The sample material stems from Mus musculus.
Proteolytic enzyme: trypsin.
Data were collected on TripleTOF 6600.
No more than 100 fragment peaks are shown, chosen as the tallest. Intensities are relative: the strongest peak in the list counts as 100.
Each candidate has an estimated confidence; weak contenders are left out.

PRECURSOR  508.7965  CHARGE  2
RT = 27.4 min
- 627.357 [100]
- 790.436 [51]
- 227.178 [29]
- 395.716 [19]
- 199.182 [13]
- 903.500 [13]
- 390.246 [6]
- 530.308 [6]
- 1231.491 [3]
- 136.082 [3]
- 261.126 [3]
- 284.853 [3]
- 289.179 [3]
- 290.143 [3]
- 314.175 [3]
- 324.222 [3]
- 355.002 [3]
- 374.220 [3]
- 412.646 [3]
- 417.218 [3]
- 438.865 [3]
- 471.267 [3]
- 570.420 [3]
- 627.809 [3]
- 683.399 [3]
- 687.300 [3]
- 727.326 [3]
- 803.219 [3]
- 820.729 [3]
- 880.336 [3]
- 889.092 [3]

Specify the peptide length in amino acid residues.
Number of residues: 9.

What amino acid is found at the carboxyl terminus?
Arginine, i.e. R.

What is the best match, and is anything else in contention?
ILYPIQGGR
Reliability: 99%

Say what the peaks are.
199.18 → a2
227.18 → b2
261.13 → internal YP
314.18 → y6++
390.25 → b3
395.72 → y7++
417.22 → y4
530.31 → y5
627.36 → y6
790.44 → y7
903.50 → y8

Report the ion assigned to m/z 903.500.
At m/z 903.500 the ion is y8, which denotes the last 8 residues (LYPIQGGR), charge 1+.

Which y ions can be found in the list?
y4, y5, y6, y7 and y8.

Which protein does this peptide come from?
Macrosialin (Cd68, P31996), residues 150 to 158.